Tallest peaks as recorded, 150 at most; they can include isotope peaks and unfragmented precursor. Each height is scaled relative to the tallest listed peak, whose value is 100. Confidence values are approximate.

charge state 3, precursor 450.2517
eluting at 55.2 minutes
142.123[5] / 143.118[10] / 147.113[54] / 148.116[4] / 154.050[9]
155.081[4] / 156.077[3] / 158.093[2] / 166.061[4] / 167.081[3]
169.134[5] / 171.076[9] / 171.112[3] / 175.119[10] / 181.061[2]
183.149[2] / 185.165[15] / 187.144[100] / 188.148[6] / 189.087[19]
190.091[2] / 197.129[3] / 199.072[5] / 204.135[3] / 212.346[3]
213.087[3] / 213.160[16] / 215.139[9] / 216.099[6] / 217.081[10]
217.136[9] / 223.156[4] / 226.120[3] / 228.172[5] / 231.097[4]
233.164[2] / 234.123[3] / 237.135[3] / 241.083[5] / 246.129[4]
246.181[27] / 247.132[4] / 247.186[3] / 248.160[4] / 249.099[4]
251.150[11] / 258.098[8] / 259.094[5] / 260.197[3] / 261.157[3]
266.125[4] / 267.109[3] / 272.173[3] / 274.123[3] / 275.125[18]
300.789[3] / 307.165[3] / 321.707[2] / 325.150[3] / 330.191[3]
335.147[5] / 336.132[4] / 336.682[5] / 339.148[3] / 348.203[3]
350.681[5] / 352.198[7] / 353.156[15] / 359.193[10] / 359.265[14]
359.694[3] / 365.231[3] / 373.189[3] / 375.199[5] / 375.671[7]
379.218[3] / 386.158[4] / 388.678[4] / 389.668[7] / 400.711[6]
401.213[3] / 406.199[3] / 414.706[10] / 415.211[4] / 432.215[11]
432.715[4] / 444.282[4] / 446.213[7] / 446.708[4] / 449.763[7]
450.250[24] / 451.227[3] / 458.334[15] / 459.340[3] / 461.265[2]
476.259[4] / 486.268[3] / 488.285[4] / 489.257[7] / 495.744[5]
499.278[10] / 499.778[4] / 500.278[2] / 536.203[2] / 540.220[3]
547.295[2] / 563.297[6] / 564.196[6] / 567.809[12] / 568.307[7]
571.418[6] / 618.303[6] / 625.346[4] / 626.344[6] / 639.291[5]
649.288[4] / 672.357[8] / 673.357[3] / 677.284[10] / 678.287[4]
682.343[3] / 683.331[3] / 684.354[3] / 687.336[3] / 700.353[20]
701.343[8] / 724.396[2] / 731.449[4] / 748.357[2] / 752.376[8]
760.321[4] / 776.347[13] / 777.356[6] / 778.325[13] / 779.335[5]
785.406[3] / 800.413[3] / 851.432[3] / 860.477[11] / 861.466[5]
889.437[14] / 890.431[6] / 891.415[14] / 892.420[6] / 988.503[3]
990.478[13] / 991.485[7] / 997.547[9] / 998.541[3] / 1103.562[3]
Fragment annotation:
147.11	y1 +K
246.18	y2 +V
359.27	y3 +L
458.33	y4 +V
571.42	y5 +I
731.45	y6 +C(cam)
997.55	y8 +HE
499.28	y8 2+
567.81	y9 2+ +H
215.14	b2 +TL
352.20	b3 +H
489.26	b4 +H
618.30	b5 +E
778.33	b6 +C(cam)
389.67	b6 2+
891.42	b7 +I
446.21	b7 2+
990.48	b8 +V
495.74	b8 2+
1103.56	b9 +L
228.17	y2-H2O
197.13	b2-H2O
760.32	b6-H2O
187.14	a2
461.27	a4
450.25	p 3+
185.17	int(IV-CO)
213.16	int(IV)
223.16	int(LH-CO)
246.13	int(C(cam)I-CO)
247.13	int(HH-CO)
249.10	int(HE-H2O)
251.15	int(LH)
267.11	int(HE)
274.12	int(C(cam)I)
275.13	int(HH)
373.19	int(C(cam)IV)
540.22	int(HEC(cam)I)
564.20	int(HHEC(cam))
148.12	y1 M+1
188.15	a2 M+1
247.19	y2 M+1
459.34	y4 M+1
499.78	y8 2+ M+1
500.28	y8 2+ M+2
568.31	y9 2+ M+1
779.34	b6 M+1
892.42	b7 M+1
991.49	b8 M+1
Peptide call: TLHHEC(cam)IVLVK, 0.99
Chemical formula: C60H101N17O16S
Matched intensity: 50%
Cleavages seen: 9 of 10
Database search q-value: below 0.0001
Protein: ADP-sugar pyrophosphatase (Nudt5, Q6AY63)
Position in protein: 71-81
Neutral mass: 1347.733 Da

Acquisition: Species of origin: Rattus norvegicus. Protein digestion was performed with trypsin. Recorded with HCD fragmentation (instrument: Q Exactive).